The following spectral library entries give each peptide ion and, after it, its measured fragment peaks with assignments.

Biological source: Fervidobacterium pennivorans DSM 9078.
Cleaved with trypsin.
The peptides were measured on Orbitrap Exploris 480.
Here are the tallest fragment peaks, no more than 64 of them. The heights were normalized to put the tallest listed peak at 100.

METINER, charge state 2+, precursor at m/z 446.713
120.081	14	?
129.102	72	?
130.086	20	?
131.081	9	?
136.076	19	?
147.113	50	?
159.077	19	?
170.063	9	?
173.129	10	?
175.119	30	y(1)
185.092	4	?
187.072	5	?
187.144	14	?
188.074	32	?
201.124	9	?
213.087	4	?
214.118	4	?
215.139	6	?
221.128	9	?
226.552	7	?
233.096	50	a(2)
234.145	7	?
242.113	4	?
244.094	5	?
246.182	6	?
247.128	10	?
255.145	7	?
260.197	30	?
261.091	22	b(2)
272.171	10	?
304.161	4	y(2)
321.176	7	?
337.665	4	?
342.019	5	?
346.126	4	?
359.028	7	?
359.187	7	?
360.029	16	?
361.027	11	?
372.730	6	?
386.219	6	?
387.697	12	?
401.176	9	y(3)-NH3
404.740	6	?
418.203	22	y(3)
419.745	4	?
428.231	4	?
429.235	4	?
487.262	33	?
531.288	21	y(4)
588.311	5	?
603.332	11	?
632.336	100	y(5)
634.332	32	?
676.389	6	?
692.347	7	?
731.429	4	?
735.378	14	?
743.368	22	y(6)-H2O
761.379	52	y(6)
774.388	4	?
779.377	17	?
792.400	11	?
846.459	9	?
Chance of being right: 99%

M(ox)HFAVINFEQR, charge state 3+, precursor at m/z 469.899
120.081	100	immonium F
129.102	34	?
130.086	6	?
136.075	19	?
141.102	9	?
147.113	8	?
158.092	6	y(1)-NH3
169.097	6	?
171.149	29	?
175.118	29	y(1)
178.053	11	?
183.113	7	?
185.165	14	int VI-CO
199.144	6	?
213.161	5	int VI
221.104	10	b(2)-CH4SO
226.547	44	?
228.134	11	int IN
229.100	6	?
233.165	28	?
234.124	9	int NF-CO
261.157	5	?
262.118	5	int NF
285.101	39	b(2)
286.150	13	y(2)-NH3
287.646	6	?
303.177	53	y(2)
310.176	5	?
341.651	18	?
368.171	7	b(3)-CH4SO
384.165	23	?
414.209	7	y(3)-H2O
416.212	10	?
432.156	27	?
432.235	26	?
433.172	8	?
439.209	6	b(4)-CH4SO
483.268	8	?
503.206	63	b(4)
511.283	5	?
529.298	9	?
538.276	9	b(5)-CH4SO
574.279	18	a(5)
579.288	44	y(4)
585.247	7	?
589.272	7	?
602.274	71	b(5)
651.353	9	?
658.297	5	?
675.875	7	?
676.299	36	y(5)-NH3
678.342	7	?
682.300	6	?
693.330	70	y(5)
704.302	13	?
715.360	9	b(6)
723.902	7	?
724.400	19	?
739.382	5	?
789.392	12	y(6)-NH3
806.414	9	y(6)
807.408	5	?
829.407	5	b(7)
1022.572	6	?
Chance of being right: 99%